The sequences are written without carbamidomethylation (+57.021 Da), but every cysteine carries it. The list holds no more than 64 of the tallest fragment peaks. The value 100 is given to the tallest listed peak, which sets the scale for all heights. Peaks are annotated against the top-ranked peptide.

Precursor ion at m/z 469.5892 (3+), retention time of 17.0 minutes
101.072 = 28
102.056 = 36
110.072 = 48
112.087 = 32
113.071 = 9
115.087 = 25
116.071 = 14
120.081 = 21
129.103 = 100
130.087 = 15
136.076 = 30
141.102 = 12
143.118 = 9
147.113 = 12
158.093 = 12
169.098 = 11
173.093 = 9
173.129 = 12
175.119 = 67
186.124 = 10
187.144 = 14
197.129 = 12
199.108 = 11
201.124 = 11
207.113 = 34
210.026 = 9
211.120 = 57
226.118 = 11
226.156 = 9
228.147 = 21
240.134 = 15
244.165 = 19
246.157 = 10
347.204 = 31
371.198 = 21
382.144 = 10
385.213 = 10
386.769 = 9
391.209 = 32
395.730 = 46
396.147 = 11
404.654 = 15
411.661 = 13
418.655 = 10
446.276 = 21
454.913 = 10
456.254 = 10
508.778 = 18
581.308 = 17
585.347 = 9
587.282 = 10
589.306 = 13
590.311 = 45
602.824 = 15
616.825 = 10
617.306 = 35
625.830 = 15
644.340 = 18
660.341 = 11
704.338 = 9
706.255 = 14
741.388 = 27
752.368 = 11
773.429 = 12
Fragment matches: y1 = 175.12 | y2 = 246.16 | y3 = 347.20 | y4 = 446.28 | y7^2 = 395.73 | y9^2 = 508.78 | y10^2 = 590.31 | b2 = 228.15 | b3 = 391.21 | b5 = 617.31 | b6 = 704.34 | b10^2 = 581.31 | b11^2 = 616.83 | y1-NH3 = 158.09 | y5-NH3 = 585.35 | y7-NH3 = 773.43 | b2-NH3 = 211.12 | a5 = 589.31 | immonium E = 102.06 | immonium R-NH3 = 112.09 | immonium Y = 136.08
Candidates, best first:
1. ARYPESTRVTAR | 99%
PTMs: none
Intensity explained: 44%
Cleavages seen: 8 of 11

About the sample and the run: Digestion enzyme: trypsin. Peptides were fragmented with HCD and the spectra were recorded on Q Exactive HF.